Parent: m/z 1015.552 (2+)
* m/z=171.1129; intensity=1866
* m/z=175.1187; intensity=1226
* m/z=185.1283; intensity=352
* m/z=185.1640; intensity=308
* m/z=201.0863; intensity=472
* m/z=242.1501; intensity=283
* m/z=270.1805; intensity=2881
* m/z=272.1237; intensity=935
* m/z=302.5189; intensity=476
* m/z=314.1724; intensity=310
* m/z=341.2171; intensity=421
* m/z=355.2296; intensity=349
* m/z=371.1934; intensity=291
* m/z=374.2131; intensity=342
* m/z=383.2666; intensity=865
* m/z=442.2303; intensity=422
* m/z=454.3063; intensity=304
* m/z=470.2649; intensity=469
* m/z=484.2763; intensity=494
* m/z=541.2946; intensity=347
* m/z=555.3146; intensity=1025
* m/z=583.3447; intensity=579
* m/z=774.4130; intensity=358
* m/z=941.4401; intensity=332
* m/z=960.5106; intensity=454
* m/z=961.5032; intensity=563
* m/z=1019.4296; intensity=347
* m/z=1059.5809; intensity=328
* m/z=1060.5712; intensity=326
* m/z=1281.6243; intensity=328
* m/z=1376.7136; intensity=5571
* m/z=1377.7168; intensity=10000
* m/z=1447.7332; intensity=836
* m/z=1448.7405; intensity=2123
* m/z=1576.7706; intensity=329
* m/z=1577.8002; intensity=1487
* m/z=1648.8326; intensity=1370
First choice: AVVIAEAPGYVSVASEIQAR (99%)
Molecular formula: C90H148N24O29 | Monoisotopic mass: 2029.0844 Da | Explained intensity: 46% | Bond coverage: 11 of 19 | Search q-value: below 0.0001 | Precursor neutral mass: 2029.089 Da | Order not fixed by the main ion series: A1-V2, P8-Y10, S12-V13, A14-I17, Q18-A19
Assigned peaks: 1376.7136 = y13, 270.1805 = b3, 171.1129 = b2, 175.1187 = y1, 272.1237 = internal-AEA, 383.2666 = b4, 583.3447 = b6, 201.0863 = internal-AE, 470.2649 = y4-NH3, 960.5106 = y9, 442.2303 = internal-EIQA, 774.4130 = y7, 185.1283 = internal-IA, 374.2131 = y3, 1059.5809 = y10, 314.1724 = internal-IAE, 454.3063 = b5, 371.1934 = internal-EIQ, 242.1501 = internal-IQ

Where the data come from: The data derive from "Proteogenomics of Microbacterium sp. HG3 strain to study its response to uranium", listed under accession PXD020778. Species sampled: Microbacterium sp. The study examines the proteome of Microbacterium sp. HG3 exposed to 10 µM uranyl nitrate compared with unexposed control cultures. Samples were taken 30 min, 4 h and 24 h after exposure, and spectra were searched against a protein database derived from the strain's complete genome. The protein sample was treated with trypsin for digestion. Mass spectrometer: Q Exactive HF.